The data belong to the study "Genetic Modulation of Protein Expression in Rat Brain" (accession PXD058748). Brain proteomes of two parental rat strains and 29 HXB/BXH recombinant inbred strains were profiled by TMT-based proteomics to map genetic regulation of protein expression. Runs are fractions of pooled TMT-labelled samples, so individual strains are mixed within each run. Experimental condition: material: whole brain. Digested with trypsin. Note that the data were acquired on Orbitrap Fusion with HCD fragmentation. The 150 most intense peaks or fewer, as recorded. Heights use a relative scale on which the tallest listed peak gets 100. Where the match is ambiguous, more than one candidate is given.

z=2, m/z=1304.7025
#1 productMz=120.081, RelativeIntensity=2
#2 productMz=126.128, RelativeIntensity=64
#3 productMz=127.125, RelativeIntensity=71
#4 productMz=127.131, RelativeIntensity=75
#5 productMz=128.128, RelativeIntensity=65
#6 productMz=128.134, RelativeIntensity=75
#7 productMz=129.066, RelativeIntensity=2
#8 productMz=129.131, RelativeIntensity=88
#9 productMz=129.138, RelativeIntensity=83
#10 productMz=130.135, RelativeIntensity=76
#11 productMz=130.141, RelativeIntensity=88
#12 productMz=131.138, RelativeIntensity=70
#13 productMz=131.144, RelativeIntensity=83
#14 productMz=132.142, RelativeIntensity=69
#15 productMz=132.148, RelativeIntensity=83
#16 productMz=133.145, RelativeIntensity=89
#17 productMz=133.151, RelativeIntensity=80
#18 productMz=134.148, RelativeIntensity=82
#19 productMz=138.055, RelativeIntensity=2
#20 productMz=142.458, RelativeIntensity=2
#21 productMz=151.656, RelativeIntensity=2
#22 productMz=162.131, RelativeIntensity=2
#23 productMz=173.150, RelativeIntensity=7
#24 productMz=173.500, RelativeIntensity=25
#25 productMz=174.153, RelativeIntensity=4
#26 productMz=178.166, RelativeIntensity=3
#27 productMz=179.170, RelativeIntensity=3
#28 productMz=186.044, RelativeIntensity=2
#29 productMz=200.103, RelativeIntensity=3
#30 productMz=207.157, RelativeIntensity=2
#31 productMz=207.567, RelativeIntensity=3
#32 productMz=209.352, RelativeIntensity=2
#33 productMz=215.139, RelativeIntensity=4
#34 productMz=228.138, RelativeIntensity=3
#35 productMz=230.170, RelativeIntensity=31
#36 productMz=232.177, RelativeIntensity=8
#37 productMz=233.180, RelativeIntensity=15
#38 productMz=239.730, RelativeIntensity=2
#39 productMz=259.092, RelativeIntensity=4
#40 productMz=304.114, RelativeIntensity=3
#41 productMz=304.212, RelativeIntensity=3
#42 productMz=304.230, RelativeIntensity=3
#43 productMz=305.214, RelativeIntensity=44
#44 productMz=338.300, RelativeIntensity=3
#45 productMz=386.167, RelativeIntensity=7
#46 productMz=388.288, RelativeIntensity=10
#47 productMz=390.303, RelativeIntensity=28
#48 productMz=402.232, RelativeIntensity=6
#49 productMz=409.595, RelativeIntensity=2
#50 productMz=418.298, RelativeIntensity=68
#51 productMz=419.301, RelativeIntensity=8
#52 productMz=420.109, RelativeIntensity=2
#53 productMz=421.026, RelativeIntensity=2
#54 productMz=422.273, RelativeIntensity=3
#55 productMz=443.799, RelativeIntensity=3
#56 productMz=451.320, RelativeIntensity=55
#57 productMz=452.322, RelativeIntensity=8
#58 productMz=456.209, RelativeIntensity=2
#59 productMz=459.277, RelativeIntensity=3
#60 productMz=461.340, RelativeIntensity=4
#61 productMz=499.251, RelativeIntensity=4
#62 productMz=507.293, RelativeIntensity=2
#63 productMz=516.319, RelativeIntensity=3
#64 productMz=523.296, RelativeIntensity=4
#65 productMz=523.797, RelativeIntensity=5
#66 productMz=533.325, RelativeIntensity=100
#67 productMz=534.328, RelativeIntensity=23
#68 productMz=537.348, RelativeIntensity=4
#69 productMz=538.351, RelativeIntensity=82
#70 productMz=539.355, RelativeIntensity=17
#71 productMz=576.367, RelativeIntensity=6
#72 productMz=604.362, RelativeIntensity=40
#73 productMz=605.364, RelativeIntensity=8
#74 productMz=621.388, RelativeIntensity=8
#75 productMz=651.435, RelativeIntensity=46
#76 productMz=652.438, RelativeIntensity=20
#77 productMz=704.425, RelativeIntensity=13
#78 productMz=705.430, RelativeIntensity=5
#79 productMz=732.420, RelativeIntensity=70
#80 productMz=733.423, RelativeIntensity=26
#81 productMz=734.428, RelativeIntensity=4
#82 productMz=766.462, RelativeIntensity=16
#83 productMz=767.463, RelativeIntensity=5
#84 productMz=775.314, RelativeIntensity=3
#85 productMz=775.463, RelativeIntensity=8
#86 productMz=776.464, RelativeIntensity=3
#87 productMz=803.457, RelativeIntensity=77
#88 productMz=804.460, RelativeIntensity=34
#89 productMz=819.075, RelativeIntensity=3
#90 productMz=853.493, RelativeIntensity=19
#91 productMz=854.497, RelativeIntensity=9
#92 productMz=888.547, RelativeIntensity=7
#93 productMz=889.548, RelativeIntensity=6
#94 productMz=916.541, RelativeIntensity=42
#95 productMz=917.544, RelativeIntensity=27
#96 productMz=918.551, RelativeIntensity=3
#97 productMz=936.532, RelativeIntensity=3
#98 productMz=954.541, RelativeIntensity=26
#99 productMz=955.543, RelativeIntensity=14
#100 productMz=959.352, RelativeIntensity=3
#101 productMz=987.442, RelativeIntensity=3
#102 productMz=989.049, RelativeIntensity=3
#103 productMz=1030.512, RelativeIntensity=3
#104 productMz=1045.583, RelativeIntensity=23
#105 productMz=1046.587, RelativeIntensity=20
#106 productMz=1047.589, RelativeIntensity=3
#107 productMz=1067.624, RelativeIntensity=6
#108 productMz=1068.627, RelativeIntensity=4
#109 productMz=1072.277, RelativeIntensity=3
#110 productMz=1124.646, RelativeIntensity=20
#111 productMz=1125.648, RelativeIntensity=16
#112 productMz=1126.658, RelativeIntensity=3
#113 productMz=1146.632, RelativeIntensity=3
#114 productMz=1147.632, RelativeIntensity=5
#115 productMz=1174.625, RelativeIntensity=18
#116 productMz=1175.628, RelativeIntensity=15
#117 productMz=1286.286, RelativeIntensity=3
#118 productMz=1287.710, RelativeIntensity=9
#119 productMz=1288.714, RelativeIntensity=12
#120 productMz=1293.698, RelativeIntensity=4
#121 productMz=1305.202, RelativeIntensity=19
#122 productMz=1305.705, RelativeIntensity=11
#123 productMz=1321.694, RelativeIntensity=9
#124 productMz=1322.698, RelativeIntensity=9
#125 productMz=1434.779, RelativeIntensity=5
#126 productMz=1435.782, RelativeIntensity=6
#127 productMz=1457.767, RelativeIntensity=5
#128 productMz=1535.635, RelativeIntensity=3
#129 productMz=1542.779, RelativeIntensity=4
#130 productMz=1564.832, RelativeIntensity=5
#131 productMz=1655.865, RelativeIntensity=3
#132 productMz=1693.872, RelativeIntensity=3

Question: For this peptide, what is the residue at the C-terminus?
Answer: Lysine [K].

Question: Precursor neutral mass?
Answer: By the relation M = (m/z − 1.00728) × 2, M is 2607.390 Da.

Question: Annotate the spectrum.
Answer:
120.081 → imm F
126.128 → tag reporter
127.125 → tag reporter
127.131 → tag reporter
128.128 → tag reporter
128.134 → tag reporter
129.131 → tag reporter
129.138 → tag reporter
130.135 → tag reporter
130.141 → tag reporter
131.138 → tag reporter
131.144 → tag reporter
132.142 → tag reporter
132.148 → tag reporter
133.145 → tag reporter
133.151 → tag reporter
134.148 → tag reporter
200.103 → internal-AQ
215.139 → internal-LT
259.092 → internal-EE
304.114 → internal-TSD
305.214 → whole tag
386.167 → internal-DAQA
390.303 → a1
418.298 → b1
419.301 → b1 13C
451.320 → y1
452.322 → y1 13C
533.325 → b2
534.328 → b2 13C
538.351 → y2
539.355 → y2 13C
576.367 → a3
604.362 → b3
605.364 → b3 13C
651.435 → y3
652.438 → y3 13C
704.425 → a4
705.430 → a4 13C
732.420 → b4
733.423 → b4 13C
734.428 → b4 13C2
766.462 → y4
767.463 → y4 13C
775.463 → a5
776.464 → a5 13C
803.457 → b5
804.460 → b5 13C
853.493 → y5
854.497 → y5 13C
888.547 → a6
889.548 → a6 13C
916.541 → b6
917.544 → b6 13C
918.551 → b6 13C2
936.532 → y6-H2O
954.541 → y6
955.543 → y6 13C
1045.583 → b7
1046.587 → b7 13C
1047.589 → b7 13C2
1067.624 → y7
1068.627 → y7 13C
1124.646 → y8
1125.648 → y8 13C
1126.658 → y8 13C2
1146.632 → a8
1174.625 → b8
1175.628 → b8 13C
1287.710 → y9
1288.714 → y9 13C
1293.698 → a9
1321.694 → b9
1322.698 → b9 13C
1434.779 → y10
1435.782 → y10 13C

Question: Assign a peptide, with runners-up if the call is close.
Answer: [+304.2071]-IDAQAIEEFYGLTSDISK[+304.2071] (prob. 99%)

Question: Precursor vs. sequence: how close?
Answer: The computed m/z is 1304.7037; the error is therefore -0.9 ppm.

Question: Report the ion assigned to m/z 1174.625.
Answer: Ion b8 is the peak at m/z 1174.625: the first 8 residues (IDAQAIEE), charge 1+.

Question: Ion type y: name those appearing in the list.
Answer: y1, y2, y3, y4, y5, y6, y7, y8, y9 and y10.

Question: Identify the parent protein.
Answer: Ubiquitin carboxyl-terminal hydrolase 12 (Usp12, D0RB01), residues 339 to 356; the same sequence is also encoded elsewhere (other genes: 3).